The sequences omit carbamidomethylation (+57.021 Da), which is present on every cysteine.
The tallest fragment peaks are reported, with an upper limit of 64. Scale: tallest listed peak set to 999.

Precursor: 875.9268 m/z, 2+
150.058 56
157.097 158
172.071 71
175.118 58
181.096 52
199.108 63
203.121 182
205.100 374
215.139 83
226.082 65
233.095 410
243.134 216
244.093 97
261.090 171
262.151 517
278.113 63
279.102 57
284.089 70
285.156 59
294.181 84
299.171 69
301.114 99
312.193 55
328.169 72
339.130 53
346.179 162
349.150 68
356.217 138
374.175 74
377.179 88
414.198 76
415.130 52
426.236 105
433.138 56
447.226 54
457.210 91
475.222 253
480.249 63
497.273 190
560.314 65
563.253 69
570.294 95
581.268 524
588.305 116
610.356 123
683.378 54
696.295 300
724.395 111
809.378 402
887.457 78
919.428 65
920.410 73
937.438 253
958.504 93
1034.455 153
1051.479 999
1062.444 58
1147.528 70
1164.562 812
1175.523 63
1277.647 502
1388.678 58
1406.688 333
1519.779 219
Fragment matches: 150.058 = y1; 279.102 = y2; 563.253 = y5; 328.169 = b3; 261.090 = y2-H2O; 433.138 = y4-NH3; 1406.688 = y13-NH3; 203.121 = a2
Possible peptides:
#1 MVPTINAINYALGNEM (65%)
Precursor neutral mass: 1749.839 Da

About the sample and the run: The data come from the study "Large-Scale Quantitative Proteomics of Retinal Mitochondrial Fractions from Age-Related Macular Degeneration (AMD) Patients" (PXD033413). The sample material stems from Homo sapiens. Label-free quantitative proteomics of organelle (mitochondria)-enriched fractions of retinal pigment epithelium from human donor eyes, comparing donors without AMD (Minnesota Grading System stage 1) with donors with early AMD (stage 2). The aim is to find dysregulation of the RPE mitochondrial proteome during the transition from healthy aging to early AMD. Recorded for this sample: material: retinal pigment epithelium, organelle-enriched fraction; clinical group: early AMD (Minnesota Grading System stage 2). Proteins were proteolysed with trypsin. Instrument = Orbitrap Fusion Lumos.